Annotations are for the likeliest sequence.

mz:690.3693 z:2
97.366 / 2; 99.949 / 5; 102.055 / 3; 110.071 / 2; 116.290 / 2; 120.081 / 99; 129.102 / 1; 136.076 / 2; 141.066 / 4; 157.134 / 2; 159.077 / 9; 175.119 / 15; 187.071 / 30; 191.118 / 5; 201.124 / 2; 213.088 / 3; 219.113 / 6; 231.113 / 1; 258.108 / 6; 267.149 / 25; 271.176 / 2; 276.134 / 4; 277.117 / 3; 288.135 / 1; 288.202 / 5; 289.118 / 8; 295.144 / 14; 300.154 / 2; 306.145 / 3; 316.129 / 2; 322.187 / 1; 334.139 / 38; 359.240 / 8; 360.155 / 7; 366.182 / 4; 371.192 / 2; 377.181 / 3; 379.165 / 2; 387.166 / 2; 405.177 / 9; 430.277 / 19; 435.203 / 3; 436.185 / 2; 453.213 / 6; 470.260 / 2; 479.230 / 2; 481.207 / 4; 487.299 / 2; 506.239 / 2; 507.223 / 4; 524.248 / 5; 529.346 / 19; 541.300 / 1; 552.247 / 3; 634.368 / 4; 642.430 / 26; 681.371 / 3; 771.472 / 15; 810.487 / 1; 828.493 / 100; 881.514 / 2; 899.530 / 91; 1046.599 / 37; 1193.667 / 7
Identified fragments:
- 828.493: y8
- 120.081: imm(F)
- 899.530: y9
- 334.139: b3
- 1046.599: y10
- 187.071: b2
- 642.430: y6
- 267.149: internal-FF-CO
- 529.346: y5
- 430.277: y4
- 175.119: y1
- 771.472: y7
- 295.144: internal-FF
- 405.177: internal-FAGE
- 159.077: a2
- 359.240: y3
- 1193.667: y11
- 258.108: internal-AGE
- 453.213: a4
- 219.113: internal-FA
- 288.202: y2
- 524.248: a5
- 191.118: internal-FA-CO
- 481.207: b4
- 366.182: internal-FFA
- 276.134: internal-FAG
- 277.117: internal-EF
- 306.145: a3
- 681.371: parent-H2O++
- 552.247: b5
- 102.055: imm(E)
- 316.129: b3-H2O
- 300.154: internal-GEL
- 271.176: y2-NH3
- 881.514: y9-H2O
- 371.192: internal-AGEL
- 810.487: y8-H2O
Best hit: GEFFAGELVAALR
Assignment confidence: very strong, 99%
Could also be: n/a
PTMs: none; Formula: C64H98N16O18; Mass error: -0.3 ppm; Matched intensity: 90%; Neutral mass: 1378.724 Da; Order not shown by the fragments: G1-E2

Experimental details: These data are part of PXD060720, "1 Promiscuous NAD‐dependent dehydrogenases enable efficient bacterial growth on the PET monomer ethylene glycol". The specimen is from Paracoccus denitrificans SD1. Sample details: material: cells. Digestion: trypsin. Acquired on Orbitrap Exploris 480 with HCD.